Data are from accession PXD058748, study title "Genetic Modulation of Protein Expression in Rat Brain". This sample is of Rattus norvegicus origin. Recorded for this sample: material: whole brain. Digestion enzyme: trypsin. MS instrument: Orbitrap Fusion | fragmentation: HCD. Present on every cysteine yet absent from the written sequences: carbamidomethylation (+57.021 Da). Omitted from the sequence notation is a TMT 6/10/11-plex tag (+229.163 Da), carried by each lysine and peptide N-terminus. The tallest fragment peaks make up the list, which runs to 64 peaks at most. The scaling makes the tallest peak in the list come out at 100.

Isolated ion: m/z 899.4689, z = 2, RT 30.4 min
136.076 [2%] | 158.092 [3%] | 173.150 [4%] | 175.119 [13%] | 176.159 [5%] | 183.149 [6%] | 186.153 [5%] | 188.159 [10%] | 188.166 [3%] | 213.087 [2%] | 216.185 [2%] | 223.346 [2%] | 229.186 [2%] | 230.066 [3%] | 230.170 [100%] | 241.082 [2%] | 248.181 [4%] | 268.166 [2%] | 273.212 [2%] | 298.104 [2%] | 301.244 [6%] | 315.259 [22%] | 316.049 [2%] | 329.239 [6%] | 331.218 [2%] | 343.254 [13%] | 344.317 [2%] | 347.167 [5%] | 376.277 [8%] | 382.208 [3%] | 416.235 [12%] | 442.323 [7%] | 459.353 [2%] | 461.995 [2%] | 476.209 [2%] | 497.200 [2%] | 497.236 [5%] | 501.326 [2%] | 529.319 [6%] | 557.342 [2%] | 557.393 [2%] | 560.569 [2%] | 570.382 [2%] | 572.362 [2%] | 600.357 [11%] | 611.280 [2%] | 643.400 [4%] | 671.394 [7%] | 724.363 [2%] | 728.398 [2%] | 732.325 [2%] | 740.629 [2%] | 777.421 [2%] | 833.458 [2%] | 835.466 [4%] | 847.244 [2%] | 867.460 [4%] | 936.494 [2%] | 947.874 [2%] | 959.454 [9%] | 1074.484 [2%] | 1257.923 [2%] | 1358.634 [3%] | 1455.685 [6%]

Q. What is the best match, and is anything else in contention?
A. IPLGNDNIQQEGDR (prob. 99%)

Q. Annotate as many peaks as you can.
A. 158.092 y1-NH3, 175.119 y1, 230.170 intact tag, 268.166 internal PLG, 315.259 a1, 343.254 b1, 347.167 y3, 382.208 internal PLGN, 476.209 y4, 497.236 internal PLGND, 611.280 internal PLGNDN, 732.325 y6, 936.494 b7-NH3, 959.454 y8, 1074.484 y9, 1358.634 y12, 1455.685 y13